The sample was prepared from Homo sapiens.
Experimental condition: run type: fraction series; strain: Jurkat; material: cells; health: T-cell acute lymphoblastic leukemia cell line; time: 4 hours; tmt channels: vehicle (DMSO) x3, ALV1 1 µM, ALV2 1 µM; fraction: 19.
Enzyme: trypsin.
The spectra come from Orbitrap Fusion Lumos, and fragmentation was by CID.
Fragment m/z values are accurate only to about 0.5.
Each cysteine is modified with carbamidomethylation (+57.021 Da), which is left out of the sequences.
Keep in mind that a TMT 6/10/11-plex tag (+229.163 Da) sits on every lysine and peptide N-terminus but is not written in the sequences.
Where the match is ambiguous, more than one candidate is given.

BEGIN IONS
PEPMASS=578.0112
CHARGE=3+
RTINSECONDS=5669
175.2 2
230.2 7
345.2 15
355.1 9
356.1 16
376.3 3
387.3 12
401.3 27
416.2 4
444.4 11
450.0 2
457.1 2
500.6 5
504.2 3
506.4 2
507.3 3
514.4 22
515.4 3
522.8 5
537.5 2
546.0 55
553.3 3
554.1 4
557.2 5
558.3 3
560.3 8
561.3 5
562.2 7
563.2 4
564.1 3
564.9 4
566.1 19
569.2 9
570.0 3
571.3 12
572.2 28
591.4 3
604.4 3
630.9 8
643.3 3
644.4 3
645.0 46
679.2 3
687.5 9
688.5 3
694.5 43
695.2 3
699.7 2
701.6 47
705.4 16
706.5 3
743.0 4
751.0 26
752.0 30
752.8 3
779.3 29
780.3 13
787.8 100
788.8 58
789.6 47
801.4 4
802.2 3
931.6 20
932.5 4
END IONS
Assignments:
m/z 175.2: y1 +R
m/z 591.4: y5
m/z 705.4: y6 +N
m/z 931.6: y8 +PE
m/z 694.5: y10²⁺ +VK
m/z 345.2: b1 +D
m/z 401.3: b3²⁺ +VK
m/z 514.4: b5²⁺ +PE
m/z 571.3: b6²⁺ +N
m/z 701.6: b8²⁺ +FL
m/z 751.0: b9²⁺ +V
m/z 779.3: b10²⁺ +G
m/z 444.4: y4 or b2
m/z 645.0: y9²⁺ or b7²⁺
m/z 572.2: parent-H2O³⁺
m/z 706.5: y6 M+1
m/z 932.5: y8 M+1
ID: DVKPENFLVGR
Estimated confidence: very strong
Mods: only the fixed ones
Backbone bonds with an ion: 7 of 10
Species: Homo sapiens